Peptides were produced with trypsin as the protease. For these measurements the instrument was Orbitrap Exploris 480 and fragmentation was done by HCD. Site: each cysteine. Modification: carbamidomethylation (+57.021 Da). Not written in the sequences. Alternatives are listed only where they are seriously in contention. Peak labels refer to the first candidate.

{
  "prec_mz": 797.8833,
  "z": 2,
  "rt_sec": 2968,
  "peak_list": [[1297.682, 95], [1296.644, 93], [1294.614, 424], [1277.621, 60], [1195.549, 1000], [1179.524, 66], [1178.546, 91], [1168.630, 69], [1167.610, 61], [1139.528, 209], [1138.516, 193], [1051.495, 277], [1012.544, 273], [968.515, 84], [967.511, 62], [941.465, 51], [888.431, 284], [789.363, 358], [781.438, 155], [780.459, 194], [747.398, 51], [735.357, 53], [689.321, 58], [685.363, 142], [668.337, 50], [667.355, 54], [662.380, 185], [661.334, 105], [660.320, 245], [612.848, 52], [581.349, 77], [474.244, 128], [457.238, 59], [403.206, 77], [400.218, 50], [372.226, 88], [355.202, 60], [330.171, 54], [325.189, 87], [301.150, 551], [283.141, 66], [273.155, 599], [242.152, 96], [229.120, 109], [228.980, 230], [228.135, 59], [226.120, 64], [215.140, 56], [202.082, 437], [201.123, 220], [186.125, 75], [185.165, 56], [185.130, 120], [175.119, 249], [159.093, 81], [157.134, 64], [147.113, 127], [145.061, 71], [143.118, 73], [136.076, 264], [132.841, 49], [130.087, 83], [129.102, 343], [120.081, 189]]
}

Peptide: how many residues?
15 residues.

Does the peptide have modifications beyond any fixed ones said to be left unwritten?
None to report.

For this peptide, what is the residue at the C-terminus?
R = arginine.

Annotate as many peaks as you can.
175.119 → y1 +R
403.206 → y3 +NN
474.244 → y4 +A
660.320 → y5 +W
789.363 → y6 +E
888.431 → y7 +V
1051.495 → y8 +Y
1138.516 → y9 +S
1195.549 → y10 +G
1294.614 → y11 +V
145.061 → b2 +SG
202.082 → b3 +G
301.150 → b4 +V
400.218 → b5 +V
457.238 → b6 +G
283.141 → b4-H2O
689.321 → b8-H2O
273.155 → a4
372.226 → a5
201.123 → internal VE-CO
229.120 → internal VE
136.076 → imm Y
159.093 → imm W
1139.528 → y9 iso1

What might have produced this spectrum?
SGGVVGSYVEWANNR
Estimated probability: 0.99

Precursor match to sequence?
Computed m/z 797.8841, giving -1.0 ppm error.

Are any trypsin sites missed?
No missed sites.

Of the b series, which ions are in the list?
b2, b3, b4, b5 and b6.

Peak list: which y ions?
y1, y3, y4, y5, y6, y7, y8, y9, y10 and y11.